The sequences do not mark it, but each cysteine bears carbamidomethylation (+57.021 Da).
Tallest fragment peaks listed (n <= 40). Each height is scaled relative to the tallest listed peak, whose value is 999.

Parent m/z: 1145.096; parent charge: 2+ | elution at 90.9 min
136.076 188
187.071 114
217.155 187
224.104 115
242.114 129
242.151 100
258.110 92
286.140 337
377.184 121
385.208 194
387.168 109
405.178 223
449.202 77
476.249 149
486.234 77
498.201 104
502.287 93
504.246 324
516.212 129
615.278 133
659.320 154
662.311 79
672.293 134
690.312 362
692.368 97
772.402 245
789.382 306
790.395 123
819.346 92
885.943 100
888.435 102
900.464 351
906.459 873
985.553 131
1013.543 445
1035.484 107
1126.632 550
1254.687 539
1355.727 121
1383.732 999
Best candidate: MLREELQLLQEPGSYVGEVV (confidence 90%)
PTMs: none; Chemical formula: C101H165N25O33S
Peaks accounted for: 1383.732 = b11, 906.459 = y9, 1126.632 = b9, 1254.687 = b10, 1013.543 = b8, 900.464 = b7, 286.140 = int. VGE, 504.246 = int. PGSYV, 772.402 = b6, 405.178 = int. PGSY, 385.208 = y4-H2O, 136.076 = immonium Y, 217.155 = y2, 659.320 = b5, 985.553 = a8, 242.114 = int. PGS, 1355.727 = a11, 224.104 = int. PGS-H2O, 187.071 = int. GE, 885.943 = b15-NH3++, 242.151 = int. LQ, 692.368 = b11++, 502.287 = y5, 258.110 = int. QE, 449.202 = int. YVGE

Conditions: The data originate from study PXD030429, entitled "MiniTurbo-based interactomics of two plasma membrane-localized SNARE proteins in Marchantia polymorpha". This sample is of Marchantia polymorpha origin. The proteins were cleaved with trypsin. The instrument was Q Exactive, and the fragmentation method was HCD.